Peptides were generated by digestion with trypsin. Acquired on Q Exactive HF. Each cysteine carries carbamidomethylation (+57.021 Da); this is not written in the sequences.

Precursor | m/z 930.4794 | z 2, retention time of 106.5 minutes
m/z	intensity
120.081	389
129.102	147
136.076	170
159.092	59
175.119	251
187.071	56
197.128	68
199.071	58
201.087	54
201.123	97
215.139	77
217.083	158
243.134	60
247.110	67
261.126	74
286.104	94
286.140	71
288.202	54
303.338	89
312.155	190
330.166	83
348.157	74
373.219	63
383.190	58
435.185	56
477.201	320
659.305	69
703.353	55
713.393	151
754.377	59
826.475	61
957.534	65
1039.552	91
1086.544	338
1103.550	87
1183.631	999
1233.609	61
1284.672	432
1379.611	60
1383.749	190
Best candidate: DTLM[Oxidation]VTPEAIESAITPR
Assignment confidence: 90%
Modifications: oxidation on M4
Formula: C79H134N20O29S
Share of listed intensity explained: 61%
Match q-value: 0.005
Stretches of unproven order: D1-T2, P7-E8, A9-I14, T15-P16
Assignments:
120.081	389	none
129.102	147	none
136.076	170	none
159.092	59	none
175.119	251	y1
187.071	56	none
197.128	68	int(TL-H2O)
199.071	58	b2-H2O
201.087	54	int(EA)
201.123	97	int(VT)
215.139	77	int(TL)
217.083	158	b2
243.134	60	int(IE)
247.110	67	int(M[Oxidation]V)
261.126	74	int(LM[Oxidation])
286.104	94	none
286.140	71	none
288.202	54	none
303.338	89	none
312.155	190	b3-H2O
330.166	83	b3
348.157	74	int(M[Oxidation]VT)
373.219	63	y3
383.190	58	none
435.185	56	none
477.201	320	b4
659.305	69	b6-H2O
703.353	55	none
713.393	151	none
754.377	59	none
826.475	61	none
957.534	65	y9
1039.552	91	none
1086.544	338	none
1103.550	87	none
1183.631	999	y11
1233.609	61	none
1284.672	432	y12
1379.611	60	none
1383.749	190	y13